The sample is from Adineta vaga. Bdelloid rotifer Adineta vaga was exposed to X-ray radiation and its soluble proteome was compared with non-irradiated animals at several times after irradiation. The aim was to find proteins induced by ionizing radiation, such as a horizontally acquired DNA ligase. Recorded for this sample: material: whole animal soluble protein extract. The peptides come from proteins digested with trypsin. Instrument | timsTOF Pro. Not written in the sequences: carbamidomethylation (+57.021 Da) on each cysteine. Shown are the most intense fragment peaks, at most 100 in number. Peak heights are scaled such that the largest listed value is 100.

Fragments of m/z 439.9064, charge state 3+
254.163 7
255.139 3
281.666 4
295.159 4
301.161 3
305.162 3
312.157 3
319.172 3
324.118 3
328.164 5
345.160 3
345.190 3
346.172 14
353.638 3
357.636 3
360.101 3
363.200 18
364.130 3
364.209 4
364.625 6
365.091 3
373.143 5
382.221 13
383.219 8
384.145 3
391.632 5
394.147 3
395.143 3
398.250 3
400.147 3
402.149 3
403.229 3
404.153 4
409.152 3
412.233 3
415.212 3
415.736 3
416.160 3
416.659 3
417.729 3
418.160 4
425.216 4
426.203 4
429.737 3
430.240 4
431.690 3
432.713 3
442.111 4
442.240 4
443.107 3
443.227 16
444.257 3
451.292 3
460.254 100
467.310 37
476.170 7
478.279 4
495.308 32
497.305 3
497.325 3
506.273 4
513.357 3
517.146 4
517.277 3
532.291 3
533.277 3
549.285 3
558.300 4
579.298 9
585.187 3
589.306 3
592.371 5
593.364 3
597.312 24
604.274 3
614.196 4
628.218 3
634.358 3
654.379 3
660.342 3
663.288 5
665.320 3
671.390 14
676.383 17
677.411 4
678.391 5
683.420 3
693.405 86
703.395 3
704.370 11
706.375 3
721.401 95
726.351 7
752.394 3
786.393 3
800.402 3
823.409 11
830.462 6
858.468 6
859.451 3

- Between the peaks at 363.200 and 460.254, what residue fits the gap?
  The residue matching the gap of 97.054 is proline (P), residue mass 97.053.

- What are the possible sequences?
    RPQLPEHPSTR, probability 0.99

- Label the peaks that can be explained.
  m/z 254.163: b2
m/z 345.190: y3-H2O
m/z 346.172: y3-NH3
m/z 363.200: y3
m/z 364.209: b3-H2O
m/z 382.221: b3
m/z 429.737: b7(2+)
m/z 442.240: y4-H2O
m/z 443.227: y4-NH3
m/z 460.254: y4
m/z 467.310: a4
m/z 478.279: b4-NH3
m/z 495.308: b4
m/z 579.298: y5-H2O
m/z 597.312: y5
m/z 693.405: a6
m/z 703.395: b6-H2O
m/z 704.370: b6-NH3
m/z 721.401: b6
m/z 726.351: y6
m/z 823.409: y7
m/z 830.462: a7
m/z 858.468: b7

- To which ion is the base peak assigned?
  mz=460.254; ion=y4; description=the last 4 residues (PSTR), charge 1+

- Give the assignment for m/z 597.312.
  m/z 597.312 represents y5, namely the last 5 residues (HPSTR), charge 1+.

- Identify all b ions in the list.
  b2, b3, b4, b6 and b7.